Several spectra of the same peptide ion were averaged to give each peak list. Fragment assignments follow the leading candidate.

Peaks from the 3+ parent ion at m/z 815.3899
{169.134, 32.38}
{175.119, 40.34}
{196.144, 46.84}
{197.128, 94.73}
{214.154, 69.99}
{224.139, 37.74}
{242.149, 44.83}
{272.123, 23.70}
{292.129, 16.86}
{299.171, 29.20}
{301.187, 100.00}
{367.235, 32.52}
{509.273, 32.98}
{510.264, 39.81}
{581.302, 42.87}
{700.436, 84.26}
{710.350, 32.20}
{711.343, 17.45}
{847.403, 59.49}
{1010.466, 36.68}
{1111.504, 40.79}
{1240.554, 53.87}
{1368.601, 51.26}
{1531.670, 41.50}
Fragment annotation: 175.119 is y1 | 510.264 is y4 | 581.302 is y5 | 710.350 is y6 | 847.403 is y7 | 1010.466 is y8 | 1111.504 is y9 | 1240.554 is y10 | 1368.601 is y11 | 1531.670 is y12 | 242.149 is b2 | 299.171 is b3 | 224.139 is b2-H2O | 509.273 is b5-H2O | 214.154 is a2 | 272.123 is int(DGV) | 292.129 is int(YQ) | 711.343 is y6 iso1
Candidate sequences:
- QLGLDGVMVYQETYHEATYAR (confidence 99%)
PTMs: none; Theoretical neutral mass: 2443.1478 Da; Matched intensity: 65%; Cleavages seen: 12 of 20; Species: Escherichia coli; Residues whose order the peaks leave open: Q1-L2, L4-V9, T18-A20

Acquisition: The sample originates from Escherichia coli. Method used for fragmentation: HCD.